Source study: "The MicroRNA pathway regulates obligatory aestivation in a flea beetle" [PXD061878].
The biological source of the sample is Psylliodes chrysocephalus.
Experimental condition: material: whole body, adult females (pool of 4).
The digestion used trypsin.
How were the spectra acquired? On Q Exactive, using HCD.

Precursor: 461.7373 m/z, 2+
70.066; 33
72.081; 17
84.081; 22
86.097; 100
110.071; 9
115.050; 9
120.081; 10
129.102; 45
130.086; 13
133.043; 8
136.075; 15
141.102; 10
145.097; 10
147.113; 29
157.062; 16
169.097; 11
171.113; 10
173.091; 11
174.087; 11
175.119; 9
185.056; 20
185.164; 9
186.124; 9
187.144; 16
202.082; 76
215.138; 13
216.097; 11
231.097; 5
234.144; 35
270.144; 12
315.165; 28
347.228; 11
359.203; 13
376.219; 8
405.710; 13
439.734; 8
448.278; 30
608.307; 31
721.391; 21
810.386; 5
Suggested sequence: SNLC[Carbamidomethyl]TLSK (prob. 0.50) or SNIC[Carbamidomethyl]TLSK (prob. 0.50)
Precursor neutral mass: 921.460 Da
Peaks accounted for (first sequence): 84.081 is Imm-K-NH3; 86.097 is Imm-L/I; 129.102 is y1-H2O; 130.086 is y1-NH3; 133.043 is Imm-C(cam); 147.113 is y1; 174.087 is a2; 185.056 is b2-NH3; 187.144 is TL-CO internal; 202.082 is b2; 215.138 is TL internal; 234.144 is y2; 315.165 is b3; 347.228 is y3; 448.278 is y4; 608.307 is y5; 721.391 is y6